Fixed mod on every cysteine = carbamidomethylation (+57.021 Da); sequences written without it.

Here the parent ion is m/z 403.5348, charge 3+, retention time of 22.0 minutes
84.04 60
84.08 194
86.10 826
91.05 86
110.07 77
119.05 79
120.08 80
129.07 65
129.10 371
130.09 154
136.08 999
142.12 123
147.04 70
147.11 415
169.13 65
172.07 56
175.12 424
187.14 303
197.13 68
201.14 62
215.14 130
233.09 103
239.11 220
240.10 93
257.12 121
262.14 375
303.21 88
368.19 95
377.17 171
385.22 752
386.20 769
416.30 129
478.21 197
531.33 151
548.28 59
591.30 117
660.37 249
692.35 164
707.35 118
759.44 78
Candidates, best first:
1) QQYEEDLRK (0.90)
Modified residues: none | Formula: C51H81N15O19 | Calculated mass: 1207.5833 Da | Precursor error: -0.6 ppm
Fragment ions:
147.11 → y1
303.21 → y2
416.30 → y3
531.33 → y4
660.37 → y5
257.12 → b2
129.10 → y1-H2O
130.09 → y1-NH3
386.20 → y6-H2O++
239.11 → b2-H2O
240.10 → b2-NH3
385.22 → int. DLR
84.04 → imm E-H2O
84.08 → imm K-NH3
86.10 → imm L/I
136.08 → imm Y

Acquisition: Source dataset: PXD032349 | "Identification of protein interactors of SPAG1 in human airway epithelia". Derived from Homo sapiens. Cleaved with trypsin. Instrument: Q Exactive HF, HCD.